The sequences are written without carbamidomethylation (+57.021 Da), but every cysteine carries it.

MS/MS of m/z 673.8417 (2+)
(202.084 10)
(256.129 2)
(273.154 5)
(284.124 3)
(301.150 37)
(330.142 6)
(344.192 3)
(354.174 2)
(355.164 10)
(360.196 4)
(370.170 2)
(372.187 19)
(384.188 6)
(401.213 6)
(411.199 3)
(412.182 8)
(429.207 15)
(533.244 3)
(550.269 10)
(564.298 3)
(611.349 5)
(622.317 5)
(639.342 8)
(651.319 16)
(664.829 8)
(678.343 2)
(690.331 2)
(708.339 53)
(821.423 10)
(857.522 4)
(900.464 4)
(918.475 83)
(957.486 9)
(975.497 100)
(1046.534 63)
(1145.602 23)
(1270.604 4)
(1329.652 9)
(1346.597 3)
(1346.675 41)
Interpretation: SNVAGPLGTW(kyn)NAR (fairly confident, 90%)
Calculated monoisotopic mass: 1345.6739 Da; Precursor mass error: -3.7 ppm; Explained intensity: 94%; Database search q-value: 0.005; From protein: Outer membrane autotransporter barrel domain protein (Amuc_0687, B2UPY9); Stretches of unproven order: S1-N2, N11-R13
Labelled peaks:
975.497,y9
918.475,y8
1046.534,y10
708.339,y6
1346.675,precursor
301.150,b3
1145.602,y11
372.187,b4
651.319,y5
429.207,b5
821.423,y7
355.164,b4-NH3
202.084,b2
550.269,y4
957.486,y9-H2O
639.342,b7
412.182,b5-NH3
664.829,precursor-H2O++
401.213,a5
273.154,a3
611.349,a7
622.317,b7-NH3
900.464,y8-H2O
360.196,y3
411.199,b5-H2O
533.244,y4-NH3
344.192,a4
564.298,y11-H2O++
284.124,b3-NH3
690.331,y6-H2O
354.174,b4-H2O

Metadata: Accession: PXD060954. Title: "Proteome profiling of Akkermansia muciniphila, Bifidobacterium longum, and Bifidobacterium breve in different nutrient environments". The sample under study is from Akkermansia muciniphila ATCC BAA-835. Sample details: strain: ATCC BAA-835; treatment: monoculture; medium: BHI base medium; material: cell pellet; time: 24 h. The digest was prepared with trypsin. For these measurements the instrument was timsTOF Pro.